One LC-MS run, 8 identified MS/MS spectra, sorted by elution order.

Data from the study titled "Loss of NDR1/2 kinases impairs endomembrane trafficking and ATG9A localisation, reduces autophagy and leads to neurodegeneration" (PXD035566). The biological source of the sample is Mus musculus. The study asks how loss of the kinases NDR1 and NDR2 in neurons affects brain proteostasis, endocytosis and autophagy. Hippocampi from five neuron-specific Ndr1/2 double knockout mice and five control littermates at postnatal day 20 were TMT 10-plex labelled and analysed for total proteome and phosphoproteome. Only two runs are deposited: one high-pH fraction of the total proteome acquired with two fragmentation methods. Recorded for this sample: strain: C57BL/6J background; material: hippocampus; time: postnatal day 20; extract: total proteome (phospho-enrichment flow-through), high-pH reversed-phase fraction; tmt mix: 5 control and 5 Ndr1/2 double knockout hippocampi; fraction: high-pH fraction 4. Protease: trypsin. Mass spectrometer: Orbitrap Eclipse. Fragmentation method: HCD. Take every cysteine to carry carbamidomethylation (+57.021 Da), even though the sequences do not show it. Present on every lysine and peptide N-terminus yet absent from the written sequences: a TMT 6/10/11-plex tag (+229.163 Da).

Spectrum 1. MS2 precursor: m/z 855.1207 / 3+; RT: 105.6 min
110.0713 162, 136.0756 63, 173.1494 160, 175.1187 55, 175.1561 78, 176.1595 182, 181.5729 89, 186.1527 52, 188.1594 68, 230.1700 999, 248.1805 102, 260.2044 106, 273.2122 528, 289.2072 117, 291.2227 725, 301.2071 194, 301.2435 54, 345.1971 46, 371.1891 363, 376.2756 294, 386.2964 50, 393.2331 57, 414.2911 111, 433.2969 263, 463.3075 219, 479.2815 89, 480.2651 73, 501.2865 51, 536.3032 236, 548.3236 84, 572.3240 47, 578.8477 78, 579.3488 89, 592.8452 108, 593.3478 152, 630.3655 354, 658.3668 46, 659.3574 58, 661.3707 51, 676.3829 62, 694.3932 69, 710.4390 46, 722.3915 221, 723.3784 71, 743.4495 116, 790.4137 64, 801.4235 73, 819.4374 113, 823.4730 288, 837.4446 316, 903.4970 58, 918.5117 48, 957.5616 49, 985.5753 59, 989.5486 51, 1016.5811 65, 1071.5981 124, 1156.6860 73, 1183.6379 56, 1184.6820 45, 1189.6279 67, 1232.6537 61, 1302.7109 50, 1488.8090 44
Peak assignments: 230.1700 (tag ion), 376.2756 (y1), 433.2969 (y2), 536.3032 (b7^2+), 593.3478 (b8^2+ iso1), 1071.5981 (b7), 592.8452 (b8^2+), 479.2815 (b6^2+), 548.3236 (y3), 1156.6860 (a8), 676.3829 (y4), 659.3574 (y4-NH3), 301.2435 (a1), 957.5616 (b6), 658.3668 (b9^2+), 710.4390 (b4-NH3), 1184.6820 (b8)
Sequences that fit:
* VREITENLMATGDLDQDGK (confidence 0.90)
Calculated mass: 2562.3365 Da; Measured neutral mass: 2562.340 Da

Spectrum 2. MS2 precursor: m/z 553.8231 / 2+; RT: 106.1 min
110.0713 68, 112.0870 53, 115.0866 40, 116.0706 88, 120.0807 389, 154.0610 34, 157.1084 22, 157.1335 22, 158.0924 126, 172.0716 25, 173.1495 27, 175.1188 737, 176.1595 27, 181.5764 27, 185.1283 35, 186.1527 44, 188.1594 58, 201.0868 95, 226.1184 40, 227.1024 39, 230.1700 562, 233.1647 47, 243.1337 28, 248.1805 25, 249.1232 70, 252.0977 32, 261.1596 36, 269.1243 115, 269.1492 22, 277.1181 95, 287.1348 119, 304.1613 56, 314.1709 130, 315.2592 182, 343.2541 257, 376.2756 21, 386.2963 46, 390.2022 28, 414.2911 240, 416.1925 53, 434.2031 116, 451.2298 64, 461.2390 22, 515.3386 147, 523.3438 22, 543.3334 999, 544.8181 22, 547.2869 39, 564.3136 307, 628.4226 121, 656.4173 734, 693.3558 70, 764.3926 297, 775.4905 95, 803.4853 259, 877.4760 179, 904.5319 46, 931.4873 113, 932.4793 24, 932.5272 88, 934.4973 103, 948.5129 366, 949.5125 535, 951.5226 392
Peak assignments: 543.3334 (b3), 175.1188 (y1), 656.4173 (b4), 230.1700 (tag ion), 120.0807 (imm(F)), 564.3136 (y4), 764.3926 (y6), 803.4853 (b5), 343.2541 (b1), 414.2911 (b2), 315.2592 (a1), 515.3386 (a3), 314.1709 (AEL internal), 158.0924 (y1-NH3), 628.4226 (a4), 287.1348 (y2-NH3), 434.2031 (y3-NH3), 277.1181 (FE internal), 775.4905 (a5), 201.0868 (AE internal), 932.5272 (b6), 693.3558 (y5), 249.1232 (FE-CO internal), 451.2298 (y3), 304.1613 (y2), 112.0870 (imm(R-NH3)), 233.1647 (LF-CO internal), 904.5319 (a6), 386.2963 (a2), 547.2869 (y4-NH3), 261.1596 (LF internal), 390.2022 (ELF internal), 243.1337 (EL internal), 544.8181 (precursor-H2O^2+), 157.1084 (y1-H2O), 461.2390 (AELF internal)
Sequences that fit:
* LAELFER (confidence 0.99)
Calculated mass: 1105.6334 Da; Measured neutral mass: 1105.632 Da

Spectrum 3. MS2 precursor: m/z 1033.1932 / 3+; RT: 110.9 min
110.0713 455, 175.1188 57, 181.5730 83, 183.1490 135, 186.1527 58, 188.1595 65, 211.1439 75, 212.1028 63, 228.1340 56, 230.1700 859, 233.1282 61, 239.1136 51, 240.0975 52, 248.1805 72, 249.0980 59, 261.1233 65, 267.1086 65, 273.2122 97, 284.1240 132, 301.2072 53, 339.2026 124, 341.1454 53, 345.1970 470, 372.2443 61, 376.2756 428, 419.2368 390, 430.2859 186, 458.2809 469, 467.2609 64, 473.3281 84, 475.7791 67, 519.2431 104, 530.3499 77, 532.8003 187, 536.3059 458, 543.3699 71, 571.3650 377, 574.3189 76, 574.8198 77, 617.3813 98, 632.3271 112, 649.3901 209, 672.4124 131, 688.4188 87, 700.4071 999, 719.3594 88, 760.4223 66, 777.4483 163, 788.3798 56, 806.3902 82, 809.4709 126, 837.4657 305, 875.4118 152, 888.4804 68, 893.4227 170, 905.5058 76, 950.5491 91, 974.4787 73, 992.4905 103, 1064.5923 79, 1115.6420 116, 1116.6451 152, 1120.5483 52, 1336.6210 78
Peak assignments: 700.4071 (b4), 230.1700 (tag ion), 345.1970 (b1), 458.2809 (b2), 536.3059 (y2), 110.0713 (imm(H)), 376.2756 (y1), 419.2368 (b5^2+), 571.3650 (b3), 837.4657 (b5), 649.3901 (y3), 532.8003 (b7^2+), 430.2859 (a2), 777.4483 (y4), 1116.6451 (y7 iso1), 183.1490 (PL-CO internal), 284.1240 (PAD internal), 672.4124 (a4), 809.4709 (a5), 339.2026 (PLQ internal), 1115.6420 (y7), 950.5491 (b6), 1064.5923 (b7), 905.5058 (y5), 211.1439 (PL internal), 543.3699 (a3), 888.4804 (y5-NH3), 475.7791 (b6^2+), 760.4223 (y4-NH3), 267.1086 (EH internal), 467.2609 (PLQQ internal), 212.1028 (GGP internal), 249.0980 (EH-H2O internal), 228.1340 (LN internal), 341.1454 (GPAD internal), 239.1136 (EH-CO internal)
Sequences that fit:
* DIIEHLNM(ox)AGGPADTSDPLQQICK (confidence 0.99)
Calculated mass: 3096.5626 Da; Measured neutral mass: 3096.558 Da

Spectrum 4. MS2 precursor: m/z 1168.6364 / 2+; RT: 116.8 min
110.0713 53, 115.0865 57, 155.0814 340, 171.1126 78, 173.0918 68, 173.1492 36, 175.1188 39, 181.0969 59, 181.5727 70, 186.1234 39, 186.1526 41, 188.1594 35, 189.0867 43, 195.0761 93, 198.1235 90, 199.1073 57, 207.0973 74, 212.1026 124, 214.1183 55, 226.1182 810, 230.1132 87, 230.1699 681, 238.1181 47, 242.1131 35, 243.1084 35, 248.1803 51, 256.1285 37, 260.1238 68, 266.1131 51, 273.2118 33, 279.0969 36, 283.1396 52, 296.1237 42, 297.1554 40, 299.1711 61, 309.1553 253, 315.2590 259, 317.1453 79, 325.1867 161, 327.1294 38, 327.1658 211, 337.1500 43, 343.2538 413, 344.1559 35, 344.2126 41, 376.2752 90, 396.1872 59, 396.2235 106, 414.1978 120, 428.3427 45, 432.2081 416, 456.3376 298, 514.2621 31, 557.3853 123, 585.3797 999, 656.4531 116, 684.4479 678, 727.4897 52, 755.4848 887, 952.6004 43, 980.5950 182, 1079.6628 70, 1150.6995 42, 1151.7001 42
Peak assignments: 585.3797 (b3), 755.4848 (b5), 226.1182 (PQ internal), 230.1699 (tag ion), 684.4479 (b4), 432.2081 (y5), 343.2538 (b1), 155.0814 (PG internal), 456.3376 (b2), 315.2590 (a1), 327.1658 (TPGA internal), 980.5950 (b7), 325.1867 (PQV internal), 212.1026 (NP internal), 557.3853 (a3), 414.1978 (y5-H2O), 656.4531 (a4), 396.2235 (VAPQ internal), 198.1235 (PQ-CO internal), 230.1132 (TQ internal), 317.1453 (y4-H2O), 171.1126 (VA internal), 207.0973 (y2), 1079.6628 (b8), 173.0918 (AT internal), 260.1238 (y3-H2O), 299.1711 (QVA internal), 181.0969 (PT-H2O internal), 199.1073 (PT internal), 214.1183 (NV internal), 727.4897 (a5), 238.1181 (TPG-H2O internal), 428.3427 (a2), 952.6004 (a7), 189.0867 (y2-H2O), 1151.7001 (b9 iso1), 1150.6995 (b9), 297.1554 (APQ internal), 186.1234 (NV-CO internal), 256.1285 (TPG internal), 344.1559 (TQN internal), 243.1084 (QN internal)
Sequences that fit:
* IIEVAPQVATQNVNPTPGATS (confidence 0.99)
Calculated mass: 2335.2586 Da; Measured neutral mass: 2335.258 Da

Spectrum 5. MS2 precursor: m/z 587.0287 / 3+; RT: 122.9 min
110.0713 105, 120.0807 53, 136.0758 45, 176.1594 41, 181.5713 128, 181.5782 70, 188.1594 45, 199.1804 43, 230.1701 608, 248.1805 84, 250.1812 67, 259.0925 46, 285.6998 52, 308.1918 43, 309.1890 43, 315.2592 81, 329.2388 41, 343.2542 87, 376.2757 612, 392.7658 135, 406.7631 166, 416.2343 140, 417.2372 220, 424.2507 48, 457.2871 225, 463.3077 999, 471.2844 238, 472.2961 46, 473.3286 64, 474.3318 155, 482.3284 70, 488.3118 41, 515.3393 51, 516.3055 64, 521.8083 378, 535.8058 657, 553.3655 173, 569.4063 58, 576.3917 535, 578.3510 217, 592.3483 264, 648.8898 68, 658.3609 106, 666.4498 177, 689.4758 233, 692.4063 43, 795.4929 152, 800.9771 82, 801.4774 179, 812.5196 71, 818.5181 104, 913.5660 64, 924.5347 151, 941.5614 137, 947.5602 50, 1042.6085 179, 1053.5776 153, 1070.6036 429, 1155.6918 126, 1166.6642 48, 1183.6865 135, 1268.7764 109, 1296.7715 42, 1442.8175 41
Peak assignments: 463.3077 (y2), 535.8058 (b7^2+), 376.2757 (y1), 230.1701 (tag ion), 576.3917 (y3), 1070.6036 (b7), 592.3483 (b8^2+), 471.2844 (b6^2+), 689.4758 (y4), 1042.6085 (a7), 666.4498 (b4-NH3), 553.3655 (b3-NH3), 406.7631 (b5^2+), 1053.5776 (b7-NH3), 795.4929 (b5-NH3), 924.5347 (b6-NH3), 941.5614 (b6), 1183.6865 (b8), 1155.6918 (a8), 1268.7764 (a9), 818.5181 (y5), 343.2542 (b1), 315.2592 (a1), 812.5196 (b5), 482.3284 (b2-NH3), 648.8898 (b9^2+), 250.1812 (b2^2+), 913.5660 (a6), 285.6998 (b3^2+), 947.5602 (y6), 1166.6642 (b8-NH3), 259.0925 (EE internal), 692.4063 (b10^2+), 1296.7715 (b9)
Sequences that fit:
* LRALEEELLSK (confidence 0.99)
Calculated mass: 1758.0657 Da; Measured neutral mass: 1758.064 Da

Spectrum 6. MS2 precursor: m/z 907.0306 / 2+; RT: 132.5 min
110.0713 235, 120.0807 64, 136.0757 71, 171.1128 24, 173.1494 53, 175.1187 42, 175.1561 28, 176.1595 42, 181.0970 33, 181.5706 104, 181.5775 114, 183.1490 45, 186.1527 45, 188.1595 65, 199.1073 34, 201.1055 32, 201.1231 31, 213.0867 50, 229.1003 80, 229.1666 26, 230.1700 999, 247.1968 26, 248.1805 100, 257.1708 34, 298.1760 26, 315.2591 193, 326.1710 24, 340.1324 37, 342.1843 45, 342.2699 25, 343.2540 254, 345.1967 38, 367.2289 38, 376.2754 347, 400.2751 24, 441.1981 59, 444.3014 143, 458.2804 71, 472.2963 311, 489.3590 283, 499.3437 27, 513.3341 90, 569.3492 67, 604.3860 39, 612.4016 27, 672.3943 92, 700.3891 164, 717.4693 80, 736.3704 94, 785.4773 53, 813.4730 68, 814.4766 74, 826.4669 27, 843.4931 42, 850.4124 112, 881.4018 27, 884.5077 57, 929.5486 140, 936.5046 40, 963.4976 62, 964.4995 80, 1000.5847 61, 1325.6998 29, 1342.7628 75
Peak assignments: 230.1700 (tag ion), 376.2754 (y1), 472.2963 (b2), 489.3590 (y2), 343.2540 (b1), 315.2591 (a1), 700.3891 (b4), 444.3014 (a2), 929.5486 (y6), 672.3943 (a4), 717.4693 (y4), 813.4730 (b5), 569.3492 (b3), 1000.5847 (y7), 441.1981 (PDLD internal), 884.5077 (b6), 785.4773 (a5), 342.1843 (PMI internal), 604.3860 (y3), 326.1710 (PDL internal)
Sequences that fit:
* LEPMIAPDLDLK (confidence 0.99)
Calculated mass: 1812.0473 Da; Measured neutral mass: 1812.047 Da
Probable second peptide in the scan: LDYDNIPTVVFSHPPIGTVGLTEDEAVHK/4 at m/z 906.23, with 458.2804 (b2), 513.3341 (y2), 612.4016 (y3), 736.3704 (b4), 850.4124 (b5), 963.4976 (b6)

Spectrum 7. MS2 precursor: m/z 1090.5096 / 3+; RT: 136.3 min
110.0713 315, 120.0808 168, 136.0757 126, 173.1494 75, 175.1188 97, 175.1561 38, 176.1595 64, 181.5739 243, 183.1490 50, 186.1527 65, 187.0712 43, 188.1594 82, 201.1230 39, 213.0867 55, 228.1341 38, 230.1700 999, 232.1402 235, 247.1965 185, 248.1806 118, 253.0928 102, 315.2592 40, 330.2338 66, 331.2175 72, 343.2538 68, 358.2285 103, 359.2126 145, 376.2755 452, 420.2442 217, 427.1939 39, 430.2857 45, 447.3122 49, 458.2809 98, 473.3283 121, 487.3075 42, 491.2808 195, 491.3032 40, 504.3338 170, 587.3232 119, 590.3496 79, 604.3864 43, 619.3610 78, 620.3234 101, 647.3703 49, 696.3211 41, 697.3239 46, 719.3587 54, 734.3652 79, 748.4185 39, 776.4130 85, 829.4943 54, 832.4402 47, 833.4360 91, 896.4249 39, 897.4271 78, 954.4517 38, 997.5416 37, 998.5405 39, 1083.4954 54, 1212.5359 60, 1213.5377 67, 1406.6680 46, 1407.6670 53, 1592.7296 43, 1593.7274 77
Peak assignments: 230.1700 (tag ion), 376.2755 (y1), 110.0713 (imm(H)), 120.0808 (imm(F)), 136.0757 (imm(Y)), 358.2285 (b1), 620.3234 (b3), 734.3652 (b4), 897.4271 (b5), 1213.5377 (b8 iso1), 330.2338 (a1), 1212.5359 (b8), 1083.4954 (b7), 604.3864 (y3), 491.3032 (y2), 896.4249 (y13-H2O^2+), 954.4517 (b6)
Sequences that fit:
* QFDNYGEEFTMHDTIGCYLDIDK (confidence 0.90)
Calculated mass: 3268.5099 Da; Measured neutral mass: 3268.507 Da

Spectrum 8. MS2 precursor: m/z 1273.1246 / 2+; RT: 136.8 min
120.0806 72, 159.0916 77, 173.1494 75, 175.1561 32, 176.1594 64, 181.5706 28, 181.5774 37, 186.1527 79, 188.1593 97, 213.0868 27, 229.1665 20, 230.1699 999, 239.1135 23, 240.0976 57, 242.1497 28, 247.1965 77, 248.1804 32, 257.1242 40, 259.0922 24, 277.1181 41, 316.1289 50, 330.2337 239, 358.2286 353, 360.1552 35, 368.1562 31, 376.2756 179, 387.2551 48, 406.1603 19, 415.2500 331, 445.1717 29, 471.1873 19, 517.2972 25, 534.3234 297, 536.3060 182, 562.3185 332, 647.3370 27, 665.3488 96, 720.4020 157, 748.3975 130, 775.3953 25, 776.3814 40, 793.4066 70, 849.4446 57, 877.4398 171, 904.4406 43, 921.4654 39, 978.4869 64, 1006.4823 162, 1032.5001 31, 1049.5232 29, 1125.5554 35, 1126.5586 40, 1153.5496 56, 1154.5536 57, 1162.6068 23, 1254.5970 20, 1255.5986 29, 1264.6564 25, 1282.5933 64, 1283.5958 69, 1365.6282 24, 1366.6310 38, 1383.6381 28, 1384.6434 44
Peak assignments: 230.1699 (tag ion), 358.2286 (b1), 562.3185 (b3), 415.2500 (b2), 534.3234 (a3), 330.2337 (a1), 536.3060 (y2), 376.2756 (y1), 877.4398 (b5), 1006.4823 (b6), 720.4020 (a4), 748.3975 (b4), 665.3488 (y3), 159.0916 (imm(W)), 120.0806 (imm(F)), 793.4066 (y4), 1283.5958 (b8 iso1), 978.4869 (a6), 1282.5933 (b8), 849.4446 (a5), 1154.5536 (b7 iso1), 1153.5496 (b7), 316.1289 (WE internal), 387.2551 (a2), 1384.6434 (b9 iso1), 904.4406 (y5-NH3), 277.1181 (EF internal), 1126.5586 (a7 iso1), 776.3814 (y4-NH3), 257.1242 (QQ internal), 921.4654 (y5), 1366.6310 (b9-H2O iso1), 1125.5554 (a7), 1032.5001 (y6-NH3), 445.1717 (WEE internal), 1255.5986 (a8 iso1), 1049.5232 (y6), 242.1497 (LQ internal), 1383.6381 (b9), 647.3370 (y3-H2O), 775.3953 (y4-H2O), 1365.6282 (b9-H2O), 259.0922 (EE internal), 1162.6068 (y7), 1254.5970 (a8), 406.1603 (EEF internal)
Sequences that fit:
* QGFWEEFETLQQQECK (confidence 0.99)
Calculated mass: 2544.2361 Da; Measured neutral mass: 2544.235 Da